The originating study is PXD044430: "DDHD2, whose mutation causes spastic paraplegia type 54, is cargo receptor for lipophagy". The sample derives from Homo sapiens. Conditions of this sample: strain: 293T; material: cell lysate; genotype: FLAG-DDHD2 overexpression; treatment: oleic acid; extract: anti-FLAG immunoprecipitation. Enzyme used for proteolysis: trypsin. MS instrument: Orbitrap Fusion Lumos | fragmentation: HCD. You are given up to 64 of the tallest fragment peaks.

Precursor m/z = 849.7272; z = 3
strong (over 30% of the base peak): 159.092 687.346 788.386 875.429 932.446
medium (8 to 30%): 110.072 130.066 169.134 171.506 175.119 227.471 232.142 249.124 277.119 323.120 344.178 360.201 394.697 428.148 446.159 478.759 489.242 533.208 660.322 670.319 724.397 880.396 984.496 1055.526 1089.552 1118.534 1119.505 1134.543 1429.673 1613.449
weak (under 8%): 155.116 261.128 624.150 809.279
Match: LM(ox)VHYQPVAGSDDWGSTPTEQGR - 0.99
PTMs: oxidation on M2
Molecular formula: C109H163N31O38S
Monoisotopic mass: 2546.1496 Da
Matched intensity: 74%
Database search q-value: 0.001
Peak assignments:
mz,ion
175.119,y1+
232.142,y2+
489.242,y4+
687.346,y6+
344.178,y6++
875.429,y8+
932.446,y9+
1118.534,y10+
261.128,b2+
360.201,b3+
660.322,b5+
788.386,b6+
394.697,b6++
984.496,b8+
1055.526,b9+
1429.673,b13+
880.396,b16++
670.319,y6-NH3+
110.072,immonium H
159.092,immonium W